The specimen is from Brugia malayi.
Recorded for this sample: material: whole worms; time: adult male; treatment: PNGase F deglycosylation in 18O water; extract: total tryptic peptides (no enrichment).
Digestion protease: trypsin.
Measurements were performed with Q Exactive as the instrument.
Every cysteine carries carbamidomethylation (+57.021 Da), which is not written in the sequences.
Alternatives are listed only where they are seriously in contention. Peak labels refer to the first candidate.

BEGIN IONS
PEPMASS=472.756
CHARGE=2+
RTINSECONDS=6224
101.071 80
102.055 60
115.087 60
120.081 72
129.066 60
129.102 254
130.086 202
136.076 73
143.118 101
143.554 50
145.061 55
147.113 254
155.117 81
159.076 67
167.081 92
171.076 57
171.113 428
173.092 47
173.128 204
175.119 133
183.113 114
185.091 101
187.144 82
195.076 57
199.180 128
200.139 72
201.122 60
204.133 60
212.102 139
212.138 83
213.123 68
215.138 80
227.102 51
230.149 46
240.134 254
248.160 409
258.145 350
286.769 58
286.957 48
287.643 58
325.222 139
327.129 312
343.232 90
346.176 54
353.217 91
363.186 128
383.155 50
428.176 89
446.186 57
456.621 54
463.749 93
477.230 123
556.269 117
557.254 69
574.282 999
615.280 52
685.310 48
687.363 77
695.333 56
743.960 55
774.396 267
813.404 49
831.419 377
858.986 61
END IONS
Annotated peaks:
mz,ion
147.113,y1
248.160,y2
363.186,y3
477.230,y4
574.282,y5
287.643,y5 2+
687.363,y6
774.396,y7
831.419,y8
171.113,b2
258.145,b3
129.102,y1-H2O
130.086,y1-NH3
556.269,y5-H2O
557.254,y5-NH3
813.404,y8-H2O
240.134,b3-H2O
353.217,b4-H2O
143.118,a2
230.149,a3
463.749,precursor-H2O 2+
145.061,GS internal
173.128,SL-CO internal
183.113,SL-H2O internal
201.122,SL internal
212.102,PN internal
327.129,PND internal
428.176,PNDT internal
Match: LGSLPNDTK
P(correct): 99%
Modified residues: none | Molecular formula: C40H69N11O15 | Bonds covered: 8 of 8 | Observed mass: 943.497 Da | Stretches of unproven order: none